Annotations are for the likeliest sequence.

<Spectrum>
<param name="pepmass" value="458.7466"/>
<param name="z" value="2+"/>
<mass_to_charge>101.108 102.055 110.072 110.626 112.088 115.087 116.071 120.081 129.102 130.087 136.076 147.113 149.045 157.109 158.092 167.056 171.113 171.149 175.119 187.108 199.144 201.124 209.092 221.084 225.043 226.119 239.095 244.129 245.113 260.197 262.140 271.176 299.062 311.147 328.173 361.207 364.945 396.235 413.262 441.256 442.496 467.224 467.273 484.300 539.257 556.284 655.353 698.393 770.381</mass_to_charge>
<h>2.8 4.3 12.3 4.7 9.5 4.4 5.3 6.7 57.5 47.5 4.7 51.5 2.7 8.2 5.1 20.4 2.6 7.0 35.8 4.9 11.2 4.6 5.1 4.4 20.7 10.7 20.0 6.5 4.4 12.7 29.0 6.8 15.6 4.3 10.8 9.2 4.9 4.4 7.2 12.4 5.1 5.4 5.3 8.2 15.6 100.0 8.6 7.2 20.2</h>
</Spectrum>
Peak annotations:
- 101.108: K immonium
- 112.088: R-NH3 immonium
- 129.102: y1-H2O
- 130.087: y1-NH3
- 147.113: y1
- 244.129: y2-H2O
- 245.113: y2-NH3
- 262.140: y2
- 311.147: b3-NH3
- 328.173: b3
- 361.207: y3
- 413.262: a4
- 441.256: b4
- 539.257: b5-NH3
- 556.284: b5
- 655.353: b6
- 770.381: b7
Candidate: RGNLDVDK
Assignment confidence: 0.99
Not ruled out: -
PTMs: none; Formula: C37H65N13O14; Calculated mass: 915.4774 Da; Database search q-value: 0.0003; Precursor neutral mass: 915.479 Da; Peptide ends: one end was not made by the enzyme

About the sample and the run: The sample comes from Rattus norvegicus. The sample: method: nanoLC-MS/MS, data-dependent acquisition, label-free. Digestion enzyme: trypsin.